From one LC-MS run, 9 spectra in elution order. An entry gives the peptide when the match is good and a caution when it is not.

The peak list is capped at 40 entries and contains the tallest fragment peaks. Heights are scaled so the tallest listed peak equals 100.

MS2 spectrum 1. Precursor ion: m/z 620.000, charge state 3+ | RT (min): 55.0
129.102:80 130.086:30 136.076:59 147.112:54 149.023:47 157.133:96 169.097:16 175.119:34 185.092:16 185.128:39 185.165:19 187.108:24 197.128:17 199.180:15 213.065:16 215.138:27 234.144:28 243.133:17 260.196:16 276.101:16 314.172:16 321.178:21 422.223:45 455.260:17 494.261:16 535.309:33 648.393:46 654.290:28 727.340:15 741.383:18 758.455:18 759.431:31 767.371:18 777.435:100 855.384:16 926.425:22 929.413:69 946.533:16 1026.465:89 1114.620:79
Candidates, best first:
  GAM[Oxidation]QNIIPASTGAAK[Carbamidomethyl]AVGK [speculative]
Fragment matches:
129.102 80 y1-H2O
130.086 30 y1-NH3
136.076 59 n/a
147.112 54 y1
149.023 47 n/a
157.133 96 n/a
169.097 16 n/a
175.119 34 n/a
185.092 16 n/a
185.128 39 n/a
185.165 19 n/a
187.108 24 y2-NH3
197.128 17 n/a
199.180 15 n/a
213.065 16 n/a
215.138 27 n/a
234.144 28 n/a
243.133 17 n/a
260.196 16 n/a
276.101 16 b3
314.172 16 n/a
321.178 21 n/a
422.223 45 n/a
455.260 17 n/a
494.261 16 n/a
535.309 33 n/a
648.393 46 n/a
654.290 28 n/a
727.340 15 b7-NH3
741.383 18 n/a
758.455 18 y8
759.431 31 n/a
767.371 18 n/a
777.435 100 n/a
855.384 16 n/a
926.425 22 n/a
929.413 69 n/a
946.533 16 y10
1026.465 89 n/a
1114.620 79 y12

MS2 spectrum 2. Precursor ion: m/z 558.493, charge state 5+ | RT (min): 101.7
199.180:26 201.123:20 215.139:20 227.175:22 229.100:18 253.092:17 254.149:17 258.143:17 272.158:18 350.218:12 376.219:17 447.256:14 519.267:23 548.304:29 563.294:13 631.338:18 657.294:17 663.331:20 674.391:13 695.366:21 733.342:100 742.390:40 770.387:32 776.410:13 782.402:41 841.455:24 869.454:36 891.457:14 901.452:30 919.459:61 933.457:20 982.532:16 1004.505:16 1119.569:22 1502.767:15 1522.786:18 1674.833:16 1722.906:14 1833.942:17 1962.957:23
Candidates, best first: unassigned

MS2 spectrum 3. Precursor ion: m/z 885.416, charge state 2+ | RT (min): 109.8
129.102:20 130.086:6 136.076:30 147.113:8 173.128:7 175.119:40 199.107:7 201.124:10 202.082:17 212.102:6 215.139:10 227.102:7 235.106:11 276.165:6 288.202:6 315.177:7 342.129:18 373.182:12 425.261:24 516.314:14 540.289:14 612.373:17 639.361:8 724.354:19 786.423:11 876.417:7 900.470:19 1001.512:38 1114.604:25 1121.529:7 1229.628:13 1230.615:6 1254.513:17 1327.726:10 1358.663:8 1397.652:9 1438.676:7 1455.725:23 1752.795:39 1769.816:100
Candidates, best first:
  RTDFEELC[Carbamidomethyl]SDLVER via the M+1 peak [tentative]
Fragment matches:
129.102 20 n/a
130.086 6 n/a
136.076 30 n/a
147.113 8 n/a
173.128 7 n/a
175.119 40 y1
199.107 7 n/a
201.124 10 n/a
202.082 17 n/a
212.102 6 n/a
215.139 10 n/a
227.102 7 n/a
235.106 11 n/a
276.165 6 n/a
288.202 6 n/a
315.177 7 n/a
342.129 18 n/a
373.182 12 b3
425.261 24 n/a
516.314 14 y4
540.289 14 n/a
612.373 17 n/a
639.361 8 n/a
724.354 19 n/a
786.423 11 n/a
876.417 7 n/a
900.470 19 n/a
1001.512 38 n/a
1114.604 25 n/a
1121.529 7 n/a
1229.628 13 n/a
1230.615 6 n/a
1254.513 17 n/a
1327.726 10 n/a
1358.663 8 n/a
1397.652 9 n/a
1438.676 7 n/a
1455.725 23 n/a
1752.795 39 n/a
1769.816 100 n/a

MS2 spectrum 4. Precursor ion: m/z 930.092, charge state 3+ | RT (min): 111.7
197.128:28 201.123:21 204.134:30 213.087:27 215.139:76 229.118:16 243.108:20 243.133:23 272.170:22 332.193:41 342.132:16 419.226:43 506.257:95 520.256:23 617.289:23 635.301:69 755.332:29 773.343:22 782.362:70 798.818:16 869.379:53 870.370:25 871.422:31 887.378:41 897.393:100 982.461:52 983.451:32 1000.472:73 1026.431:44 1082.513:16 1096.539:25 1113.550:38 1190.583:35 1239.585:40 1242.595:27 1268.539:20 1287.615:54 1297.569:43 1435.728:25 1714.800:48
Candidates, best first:
  IDPSVTM[Oxidation]MQVEDKPDVTYSDVGGC[Carbamidomethyl]K via the M+1 peak [speculative]
  IDPSVTMM[Oxidation]QVEDKPDVTYSDVGGC[Carbamidomethyl]K via the M+1 peak [speculative]
  IDP[Oxidation]SVTMMQVEDKPDVTYSDVGGC[Carbamidomethyl]K via the M+1 peak [speculative]
Positional isomers that this scan does not fully resolve.
Fragment matches under the best match:
197.128 28 n/a
201.123 21 a2
204.134 30 n/a
213.087 27 n/a
215.139 76 n/a
229.118 16 b2
243.108 20 n/a
243.133 23 n/a
272.170 22 n/a
332.193 41 n/a
342.132 16 n/a
419.226 43 n/a
506.257 95 n/a
520.256 23 y5
617.289 23 n/a
635.301 69 n/a
755.332 29 n/a
773.343 22 n/a
782.362 70 n/a
798.818 16 n/a
869.379 53 n/a
870.370 25 n/a
871.422 31 n/a
887.378 41 n/a
897.393 100 n/a
982.461 52 n/a
983.451 32 n/a
1000.472 73 n/a
1026.431 44 n/a
1082.513 16 n/a
1096.539 25 n/a
1113.550 38 n/a
1190.583 35 n/a
1239.585 40 n/a
1242.595 27 n/a
1268.539 20 n/a
1287.615 54 n/a
1297.569 43 y12
1435.728 25 n/a
1714.800 48 n/a

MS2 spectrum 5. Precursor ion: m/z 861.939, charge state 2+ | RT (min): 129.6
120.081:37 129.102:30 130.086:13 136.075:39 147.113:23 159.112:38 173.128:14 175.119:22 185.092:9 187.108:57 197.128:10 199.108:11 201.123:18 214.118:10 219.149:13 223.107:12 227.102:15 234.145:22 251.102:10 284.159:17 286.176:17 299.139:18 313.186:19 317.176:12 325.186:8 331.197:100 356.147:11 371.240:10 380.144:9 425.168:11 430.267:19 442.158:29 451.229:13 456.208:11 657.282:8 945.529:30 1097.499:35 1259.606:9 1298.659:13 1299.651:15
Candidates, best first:
  SVVFDTGSSNLWVPSK [good]
Formula: C78H119N19O25
Cleavage: one end was not made by the enzyme
Order not shown by the fragments: S1-V2, F4-W12
Fragment matches:
120.081 37 F immonium
129.102 30 y1-H2O
130.086 13 y1-NH3
136.075 39 n/a
147.113 23 y1
159.112 38 a2
173.128 14 n/a
175.119 22 n/a
185.092 9 PS internal
187.108 57 b2
197.128 10 VP internal
199.108 11 n/a
201.123 18 n/a
214.118 10 n/a
219.149 13 n/a
223.107 12 n/a
227.102 15 n/a
234.145 22 y2
251.102 10 n/a
284.159 17 VPS internal
286.176 17 b3
299.139 18 n/a
313.186 19 y3-H2O
317.176 12 n/a
325.186 8 n/a
331.197 100 y3
356.147 11 n/a
371.240 10 n/a
380.144 9 n/a
425.168 11 n/a
430.267 19 y4
442.158 29 n/a
451.229 13 n/a
456.208 11 n/a
657.282 8 n/a
945.529 30 n/a
1097.499 35 n/a
1259.606 9 n/a
1298.659 13 n/a
1299.651 15 n/a

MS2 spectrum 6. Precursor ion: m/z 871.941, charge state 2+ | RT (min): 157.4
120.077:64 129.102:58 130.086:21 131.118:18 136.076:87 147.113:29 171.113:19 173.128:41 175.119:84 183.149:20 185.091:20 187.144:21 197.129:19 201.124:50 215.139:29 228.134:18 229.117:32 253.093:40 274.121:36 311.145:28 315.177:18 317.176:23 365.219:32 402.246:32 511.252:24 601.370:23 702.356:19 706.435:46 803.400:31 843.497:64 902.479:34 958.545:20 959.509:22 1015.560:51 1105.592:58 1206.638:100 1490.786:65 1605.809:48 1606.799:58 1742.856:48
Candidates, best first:
  HN[Deamidated]GNLTFDEIIEIAR [firm]
Formula: C76H119N21O26
Protein: Large ribosomal subunit protein uL11 (G4V9G5)
Order not shown by the fragments: G3-L5, F7-D8, E9-I10, I11-A14
Fragment matches:
120.077 64 n/a
129.102 58 n/a
130.086 21 n/a
131.118 18 n/a
136.076 87 n/a
147.113 29 n/a
171.113 19 n/a
173.128 41 n/a
175.119 84 y1
183.149 20 n/a
185.091 20 n/a
187.144 21 n/a
197.129 19 n/a
201.124 50 n/a
215.139 29 n/a
228.134 18 n/a
229.117 32 n/a
253.093 40 b2
274.121 36 n/a
311.145 28 n/a
315.177 18 n/a
317.176 23 n/a
365.219 32 n/a
402.246 32 n/a
511.252 24 n/a
601.370 23 y5
702.356 19 n/a
706.435 46 n/a
803.400 31 y14(2+)
843.497 64 y7
902.479 34 n/a
958.545 20 n/a
959.509 22 n/a
1015.560 51 n/a
1105.592 58 y9
1206.638 100 y10
1490.786 65 y13
1605.809 48 y14
1606.799 58 n/a
1742.856 48 n/a

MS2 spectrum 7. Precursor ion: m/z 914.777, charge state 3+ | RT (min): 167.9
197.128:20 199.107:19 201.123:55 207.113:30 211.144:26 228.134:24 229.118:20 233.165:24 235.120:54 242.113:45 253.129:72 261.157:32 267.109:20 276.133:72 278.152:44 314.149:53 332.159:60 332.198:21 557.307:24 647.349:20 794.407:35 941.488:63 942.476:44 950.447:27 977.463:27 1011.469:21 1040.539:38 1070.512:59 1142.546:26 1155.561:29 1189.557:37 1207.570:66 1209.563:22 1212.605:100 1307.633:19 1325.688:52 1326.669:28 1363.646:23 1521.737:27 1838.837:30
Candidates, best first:
  ALFQPSFLGMESAGVHETTFNSIMK [good]
Formula: C123H188N30O37S2
Protein: Actin-2 (P53471)
Cleavage: one end was not made by the enzyme
Order not shown by the fragments: A1-F3, Q4-P5, S6-L8, G9-E11, S12-A13, G14-V15, T18-I23, M24-K25
Fragment matches:
197.128 20 n/a
199.107 19 n/a
201.123 55 n/a
207.113 30 n/a
211.144 26 n/a
228.134 24 AGV internal
229.118 20 n/a
233.165 24 n/a
235.120 54 n/a
242.113 45 n/a
253.129 72 n/a
261.157 32 n/a
267.109 20 n/a
276.133 72 n/a
278.152 44 y2
314.149 53 PSF-H2O internal
332.159 60 PSF internal
332.198 21 b3
557.307 24 b5
647.349 20 n/a
794.407 35 n/a
941.488 63 y8
942.476 44 n/a
950.447 27 n/a
977.463 27 n/a
1011.469 21 n/a
1040.539 38 n/a
1070.512 59 y9
1142.546 26 n/a
1155.561 29 n/a
1189.557 37 y10-H2O
1207.570 66 y10
1209.563 22 n/a
1212.605 100 n/a
1307.633 19 n/a
1325.688 52 n/a
1326.669 28 n/a
1363.646 23 y12
1521.737 27 y14
1838.837 30 y17

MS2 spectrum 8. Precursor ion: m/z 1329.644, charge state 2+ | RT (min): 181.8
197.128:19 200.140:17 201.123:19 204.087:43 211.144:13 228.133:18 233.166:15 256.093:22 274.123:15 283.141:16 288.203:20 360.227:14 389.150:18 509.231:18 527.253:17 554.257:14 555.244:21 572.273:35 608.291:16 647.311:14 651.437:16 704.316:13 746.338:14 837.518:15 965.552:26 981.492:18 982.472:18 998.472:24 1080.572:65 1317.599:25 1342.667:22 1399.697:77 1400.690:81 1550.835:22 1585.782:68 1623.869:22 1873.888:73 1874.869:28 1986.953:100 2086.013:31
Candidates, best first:
  DTGANLVIC[Carbamidomethyl]QWGFDDEANHLLLR via the M+1 peak [good]
Formula: C116H177N33O37S
Protein: T-complex protein 1 subunit epsilon (G4VF75)
Order not shown by the fragments: D1-L6, C9-Q10, F13-D14, E16-N18, H19-L21, L22-R23
Fragment matches:
197.128 19 n/a
200.140 17 NL-CO internal
201.123 19 n/a
204.087 43 n/a
211.144 13 n/a
228.133 18 NL internal
233.166 15 n/a
256.093 22 b3-H2O
274.123 15 IC[Carbamidomethyl] internal
283.141 16 n/a
288.203 20 y2
360.227 14 n/a
389.150 18 n/a
509.231 18 n/a
527.253 17 n/a
554.257 14 b6-H2O
555.244 21 b6-NH3
572.273 35 b6
608.291 16 n/a
647.311 14 n/a
651.437 16 y5
704.316 13 n/a
746.338 14 n/a
837.518 15 n/a
965.552 26 y8
981.492 18 n/a
982.472 18 n/a
998.472 24 n/a
1080.572 65 y9
1317.599 25 n/a
1342.667 22 y11
1399.697 77 y12
1400.690 81 y12+i
1550.835 22 n/a
1585.782 68 y13
1623.869 22 n/a
1873.888 73 y15
1874.869 28 n/a
1986.953 100 y16
2086.013 31 y17

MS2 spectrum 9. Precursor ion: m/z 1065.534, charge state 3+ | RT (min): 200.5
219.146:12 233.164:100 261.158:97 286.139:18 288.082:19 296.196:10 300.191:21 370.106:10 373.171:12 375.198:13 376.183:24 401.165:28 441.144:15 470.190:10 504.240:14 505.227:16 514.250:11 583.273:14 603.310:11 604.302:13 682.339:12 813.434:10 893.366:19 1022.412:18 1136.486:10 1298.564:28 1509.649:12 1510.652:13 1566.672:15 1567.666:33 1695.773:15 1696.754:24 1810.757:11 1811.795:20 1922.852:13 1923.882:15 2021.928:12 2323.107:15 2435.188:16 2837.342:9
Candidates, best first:
  IFVDDGLLSLVVLDKGPDYLEC[Carbamidomethyl]EVEN[Deamidated]GGK [fair]
Fragment matches:
219.146 12 n/a
233.164 100 a2
261.158 97 b2
286.139 18 DGL internal
288.082 19 DDG internal
296.196 10 n/a
300.191 21 SLV internal
370.106 10 n/a
373.171 12 n/a
375.198 13 n/a
376.183 24 y4
401.165 28 n/a
441.144 15 n/a
470.190 10 n/a
504.240 14 n/a
505.227 16 y5
514.250 11 n/a
583.273 14 n/a
603.310 11 n/a
604.302 13 y6
682.339 12 n/a
813.434 10 n/a
893.366 19 y8
1022.412 18 y9
1136.486 10 n/a
1298.564 28 y11
1509.649 12 n/a
1510.652 13 y13
1566.672 15 n/a
1567.666 33 y14
1695.773 15 y15
1696.754 24 n/a
1810.757 11 y16
1811.795 20 n/a
1922.852 13 n/a
1923.882 15 y17
2021.928 12 n/a
2323.107 15 n/a
2435.188 16 y22
2837.342 9 n/a

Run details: Source organism: Schistosoma mansoni. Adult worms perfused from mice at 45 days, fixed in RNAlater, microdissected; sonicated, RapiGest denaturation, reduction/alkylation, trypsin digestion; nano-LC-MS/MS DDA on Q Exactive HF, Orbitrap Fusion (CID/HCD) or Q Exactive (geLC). Sample conditions: material: male posterior third (back end); time: adult, 45 days after mouse infection; sex: male. The digest was prepared with trypsin.